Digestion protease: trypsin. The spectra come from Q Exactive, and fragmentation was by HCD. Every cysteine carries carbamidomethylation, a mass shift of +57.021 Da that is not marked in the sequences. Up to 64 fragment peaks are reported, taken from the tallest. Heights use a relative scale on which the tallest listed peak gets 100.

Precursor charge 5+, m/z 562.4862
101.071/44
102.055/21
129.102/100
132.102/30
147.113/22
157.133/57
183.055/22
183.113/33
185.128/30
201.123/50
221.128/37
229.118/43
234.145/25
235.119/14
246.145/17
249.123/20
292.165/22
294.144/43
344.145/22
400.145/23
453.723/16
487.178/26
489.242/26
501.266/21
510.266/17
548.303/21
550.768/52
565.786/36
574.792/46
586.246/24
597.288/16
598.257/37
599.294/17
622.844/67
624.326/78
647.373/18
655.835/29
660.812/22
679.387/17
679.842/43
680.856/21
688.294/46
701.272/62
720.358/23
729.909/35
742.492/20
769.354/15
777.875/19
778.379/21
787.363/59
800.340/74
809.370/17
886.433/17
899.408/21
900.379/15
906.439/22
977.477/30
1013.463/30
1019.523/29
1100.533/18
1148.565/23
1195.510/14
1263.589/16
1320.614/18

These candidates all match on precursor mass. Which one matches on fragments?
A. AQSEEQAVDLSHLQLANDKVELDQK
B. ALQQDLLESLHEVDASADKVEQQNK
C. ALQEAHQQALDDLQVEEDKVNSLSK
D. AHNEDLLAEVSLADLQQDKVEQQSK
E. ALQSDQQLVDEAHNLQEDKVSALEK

Best fit: C

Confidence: 99%
Assigned peaks:
  101.071 Imm-Q
  102.055 Imm-E
  129.102 y1-H2O
  147.113 y1
  157.133 a2
  185.128 b2
  234.145 y2
  344.145 int(LDD)
  453.723 b8^2+
  489.242 b9^2+
  501.266 y9-H2O^2+
  510.266 y9^2+
  548.303 y5
  565.786 y10-H2O^2+
  574.792 y10^2+
  624.326 y11^2+
  647.373 y6
  660.812 b12^2+
  679.842 y12-NH3^2+
  720.358 y19^3+
  778.379 b7
  886.433 b16-H2O^2+
  906.439 b8
  977.477 b9
  1019.523 y9
  1148.565 y10
  1320.614 b12